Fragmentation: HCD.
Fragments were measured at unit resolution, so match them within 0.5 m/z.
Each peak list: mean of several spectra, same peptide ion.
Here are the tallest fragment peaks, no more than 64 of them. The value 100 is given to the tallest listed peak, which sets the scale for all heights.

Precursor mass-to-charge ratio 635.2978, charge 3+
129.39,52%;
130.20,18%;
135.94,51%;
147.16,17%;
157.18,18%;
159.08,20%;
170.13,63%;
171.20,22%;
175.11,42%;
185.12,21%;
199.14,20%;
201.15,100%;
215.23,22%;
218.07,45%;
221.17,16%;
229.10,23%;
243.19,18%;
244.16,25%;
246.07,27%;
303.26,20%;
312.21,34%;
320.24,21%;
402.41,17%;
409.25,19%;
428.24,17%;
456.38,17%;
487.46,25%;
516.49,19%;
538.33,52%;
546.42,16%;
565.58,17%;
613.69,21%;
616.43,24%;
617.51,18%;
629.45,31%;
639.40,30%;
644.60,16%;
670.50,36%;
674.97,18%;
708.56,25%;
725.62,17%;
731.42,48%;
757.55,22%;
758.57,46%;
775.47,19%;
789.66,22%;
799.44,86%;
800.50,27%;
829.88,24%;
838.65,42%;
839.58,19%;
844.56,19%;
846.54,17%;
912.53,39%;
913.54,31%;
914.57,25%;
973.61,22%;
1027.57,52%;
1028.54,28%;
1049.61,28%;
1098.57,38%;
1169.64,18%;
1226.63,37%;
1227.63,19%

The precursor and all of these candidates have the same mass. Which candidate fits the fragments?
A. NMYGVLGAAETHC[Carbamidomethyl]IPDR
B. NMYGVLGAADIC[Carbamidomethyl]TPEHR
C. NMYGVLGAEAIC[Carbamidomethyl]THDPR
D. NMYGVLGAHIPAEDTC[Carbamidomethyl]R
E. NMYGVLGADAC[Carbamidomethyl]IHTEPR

B
Matched b and y ions per candidate: 11 for A, 19 for B, 10 for C, 10 for D and 15 for E.

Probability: 99%
Peaks accounted for: 175.11 -> y1 | 312.21 -> y2 | 221.17 -> y3^2 | 538.33 -> y4 | 639.40 -> y5 | 320.24 -> y5^2 | 799.44 -> y6 | 912.53 -> y7 | 1027.57 -> y8 | 1098.57 -> y9 | 1169.64 -> y10 | 1226.63 -> y11 | 670.50 -> y12^2 | 829.88 -> y15^2 | 246.07 -> b2 | 409.25 -> b3 | 229.10 -> b2-NH3 | 674.97 -> b13-H2O^2 | 218.07 -> a2 | 629.45 -> p-H2O^3 | 800.50 -> y6 isotope | 1028.54 -> y8 isotope | 1227.63 -> y11 isotope